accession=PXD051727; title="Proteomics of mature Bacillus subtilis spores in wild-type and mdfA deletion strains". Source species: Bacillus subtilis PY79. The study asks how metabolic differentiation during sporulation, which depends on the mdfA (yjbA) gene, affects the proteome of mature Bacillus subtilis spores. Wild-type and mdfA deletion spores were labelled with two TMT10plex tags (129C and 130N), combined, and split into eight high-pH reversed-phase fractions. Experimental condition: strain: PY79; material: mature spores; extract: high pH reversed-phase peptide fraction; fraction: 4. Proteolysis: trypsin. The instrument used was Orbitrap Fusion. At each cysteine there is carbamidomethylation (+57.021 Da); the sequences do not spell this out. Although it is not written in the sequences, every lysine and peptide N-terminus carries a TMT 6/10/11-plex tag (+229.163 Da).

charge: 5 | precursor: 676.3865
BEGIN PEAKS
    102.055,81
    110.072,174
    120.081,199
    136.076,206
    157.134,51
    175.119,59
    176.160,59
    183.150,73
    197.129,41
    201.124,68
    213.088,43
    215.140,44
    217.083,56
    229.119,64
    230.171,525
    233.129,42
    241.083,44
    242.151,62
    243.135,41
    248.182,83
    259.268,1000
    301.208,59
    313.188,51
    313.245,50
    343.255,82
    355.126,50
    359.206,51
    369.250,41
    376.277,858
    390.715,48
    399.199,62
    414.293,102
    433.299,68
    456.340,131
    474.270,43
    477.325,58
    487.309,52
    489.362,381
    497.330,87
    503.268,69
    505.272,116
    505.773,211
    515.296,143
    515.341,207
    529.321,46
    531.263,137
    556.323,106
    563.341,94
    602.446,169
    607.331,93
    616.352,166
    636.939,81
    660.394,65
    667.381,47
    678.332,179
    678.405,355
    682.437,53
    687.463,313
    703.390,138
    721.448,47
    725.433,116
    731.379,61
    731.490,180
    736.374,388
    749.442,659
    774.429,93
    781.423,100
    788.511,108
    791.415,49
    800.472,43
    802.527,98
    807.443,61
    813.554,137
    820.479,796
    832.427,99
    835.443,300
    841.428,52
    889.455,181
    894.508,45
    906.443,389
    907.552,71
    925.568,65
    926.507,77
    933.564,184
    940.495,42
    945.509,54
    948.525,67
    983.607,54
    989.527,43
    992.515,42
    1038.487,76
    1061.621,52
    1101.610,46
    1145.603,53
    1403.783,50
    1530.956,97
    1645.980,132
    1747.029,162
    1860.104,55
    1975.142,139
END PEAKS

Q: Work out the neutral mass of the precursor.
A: It is 3376.896 Da, since (m/z − 1.00728) × 5 gives that value.

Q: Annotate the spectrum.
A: 376.277 (y1 +K) | 489.362 (y2 +L) | 602.446 (y3 +L) | 731.490 (y4 +E) | 802.527 (y5 +A) | 636.939 (y7^2 +KL) | 1530.956 (y9 +EE) | 1645.980 (y10 +D) | 1747.029 (y11 +T) | 1860.104 (y12 +L) | 1975.142 (y13 +D) | 616.352 (y23^5) | 301.208 (b1 +A) | 414.293 (b2 +I) | 515.341 (b3 +T) | 678.405 (b4 +Y) | 749.442 (b5 +A) | 820.479 (b6 +A) | 933.564 (b7 +L) | 1061.621 (b8 +Q) | 1403.783 (b11 +ENV) | 497.330 (b3-18) | 660.394 (b4-18) | 721.448 (a5) | 313.188 (int. ALQ) | 731.379 (int. DEEK) | 102.055 (imm(E)) | 136.076 (imm(Y)) | 230.171 (tag ion)

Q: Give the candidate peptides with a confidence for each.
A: AITYAALQENVDLTDEEKLAELLK [99%]